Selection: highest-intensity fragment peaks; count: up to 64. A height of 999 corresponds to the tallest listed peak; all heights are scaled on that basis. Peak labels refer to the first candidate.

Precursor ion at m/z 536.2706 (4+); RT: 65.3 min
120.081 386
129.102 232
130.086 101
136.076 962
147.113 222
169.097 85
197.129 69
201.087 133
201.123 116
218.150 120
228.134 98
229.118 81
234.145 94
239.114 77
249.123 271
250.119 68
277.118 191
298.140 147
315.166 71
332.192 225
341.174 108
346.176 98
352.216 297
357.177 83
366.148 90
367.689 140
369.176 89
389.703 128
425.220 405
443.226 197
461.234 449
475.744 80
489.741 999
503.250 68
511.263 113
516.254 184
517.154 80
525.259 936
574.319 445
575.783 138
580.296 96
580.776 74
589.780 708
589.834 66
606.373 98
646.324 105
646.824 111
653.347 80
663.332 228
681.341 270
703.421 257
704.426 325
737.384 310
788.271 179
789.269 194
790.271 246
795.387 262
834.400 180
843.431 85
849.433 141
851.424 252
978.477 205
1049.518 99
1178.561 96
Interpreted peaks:
* 129.102 = y1-H2O
* 130.086 = y1-NH3
* 136.076 = Y immonium
* 147.113 = y1
* 169.097 = PA internal
* 201.087 = AE internal
* 201.123 = y2-NH3
* 218.150 = y2
* 228.134 = LN internal
* 239.114 = b2
* 298.140 = PAE internal
* 315.166 = y3-NH3
* 332.192 = y3
* 341.174 = b6^2
* 357.177 = ELN internal
* 369.176 = PAEA internal
* 389.703 = b7^2
* 425.220 = b8^2
* 443.226 = y4-H2O
* 461.234 = y4
* 489.741 = b9^2
* 516.254 = b10-H2O^2
* 525.259 = b10^2
* 574.319 = y5
* 580.296 = b5
* 580.776 = b11-H2O^2
* 589.780 = b11^2
* 646.324 = b12^2
* 646.824 = b12^2 iso1
* 653.347 = a6
* 663.332 = b6-H2O
* 681.341 = b6
* 737.384 = y6
* 834.400 = y7-NH3
* 849.433 = b8
* 851.424 = y7
* 978.477 = b9
* 1049.518 = b10
* 1178.561 = b11
Proposed peptide: THRGQTPAEAELNYLENAK
Conf.: firm
Chemical formula: C91H144N28O32 | Calculated mass: 2141.0501 Da | Share of listed intensity explained: 71% | Cleavages seen: 15 of 18 | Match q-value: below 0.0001 | Protein match: Protein 4.1 homolog isoform X1 (LOC113494423, A0A7E5VJS5) | Location: 196-214 | Organism: Trichoplusia ni | Stretches of unproven order: T1-H2, R3-Q5

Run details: The sample was prepared from Trichoplusia ni. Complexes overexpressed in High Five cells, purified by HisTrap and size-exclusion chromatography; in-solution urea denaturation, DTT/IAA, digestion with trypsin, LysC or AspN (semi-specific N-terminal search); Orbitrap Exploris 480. Conditions of this sample: strain: High Five cells; material: purified recombinant human UBR4/KCMF1/CALM1 complex with copurified insect proteins; extract: HisTrap affinity and size-exclusion purification. Digestion protease: trypsin. Mass spectrometer: Orbitrap Exploris 480. Fragmentation method: HCD.